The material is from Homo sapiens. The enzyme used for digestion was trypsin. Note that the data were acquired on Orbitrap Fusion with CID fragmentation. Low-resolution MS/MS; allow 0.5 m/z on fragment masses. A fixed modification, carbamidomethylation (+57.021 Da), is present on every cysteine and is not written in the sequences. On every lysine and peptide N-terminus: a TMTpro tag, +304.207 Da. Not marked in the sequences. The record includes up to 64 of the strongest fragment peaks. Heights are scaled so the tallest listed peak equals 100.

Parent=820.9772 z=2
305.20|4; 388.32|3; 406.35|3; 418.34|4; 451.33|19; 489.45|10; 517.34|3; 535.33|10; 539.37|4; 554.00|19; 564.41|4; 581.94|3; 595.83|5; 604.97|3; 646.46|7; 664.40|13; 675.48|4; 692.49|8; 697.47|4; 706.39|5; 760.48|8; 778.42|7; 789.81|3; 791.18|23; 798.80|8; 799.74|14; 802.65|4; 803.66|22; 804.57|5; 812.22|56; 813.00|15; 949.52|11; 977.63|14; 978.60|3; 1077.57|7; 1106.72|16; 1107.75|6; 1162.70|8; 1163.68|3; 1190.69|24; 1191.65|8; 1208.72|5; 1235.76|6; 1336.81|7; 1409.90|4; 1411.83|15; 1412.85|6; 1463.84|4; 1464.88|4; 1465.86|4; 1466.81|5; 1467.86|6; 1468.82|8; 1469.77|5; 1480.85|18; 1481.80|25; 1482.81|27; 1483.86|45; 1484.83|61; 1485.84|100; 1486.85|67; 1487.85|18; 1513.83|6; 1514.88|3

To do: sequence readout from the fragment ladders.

Precursor record: m/z 820.9772 | charge 2+ | neutral mass 1639.940 Da.

y series, read from the C-terminus, starting from water plus a proton (19.018):
y1 451.33: +432.31 = K(+304.21)
y2 564.41: +113.08 = L/I
y3 692.49: +128.08 = Q
y5 977.63: +285.14 = a gap consistent with E + R, or V + W
y6 1106.72: +129.09 = E
y7 1235.76: +129.04 = E
Whole peptide (MH+) minus the last y ion: 405.19 = T with the terminal +304.21

b ladder, read from the N-terminal end, beginning with a proton (1.007):
b1 406.35: +405.34 = T with the terminal +304.21
b2 535.33: +128.98 = E
b3 664.40: +129.07 = E
b5 949.52: +285.12 = a gap consistent with E + R, or V + W
b6 1077.57: +128.05 = Q
b7 1190.69: +113.12 = L/I
From the last b ion to the whole peptide (MH+, less water): 432.25 = K(+304.21)

These singly charged ions give only part of the sequence: TEE<gap 285.12>QLK. I and L are not distinguished.

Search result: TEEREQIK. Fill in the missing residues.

The gap of 285.12 is RE, calculated 285.144.
Whole peptide: calculated 1639.939 Da, measured 1639.940.

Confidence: 0.98
Matched peaks: 451.33 = y1, 564.41 = y2, 692.49 = y3, 977.63 = y5, 489.45 = y5++, 1106.72 = y6, 554.00 = y6++, 1235.76 = y7, 406.35 = b1, 535.33 = b2, 664.40 = b3, 949.52 = b5, 1077.57 = b6, 1190.69 = b7, 595.83 = b7++, 675.48 = y3-NH3, 517.34 = b2-H2O, 646.46 = b3-H2O, 1162.70 = a7, 812.22 = prec-H2O++, 978.60 = y5 isotope, 1107.75 = y6 isotope, 1191.65 = b7 isotope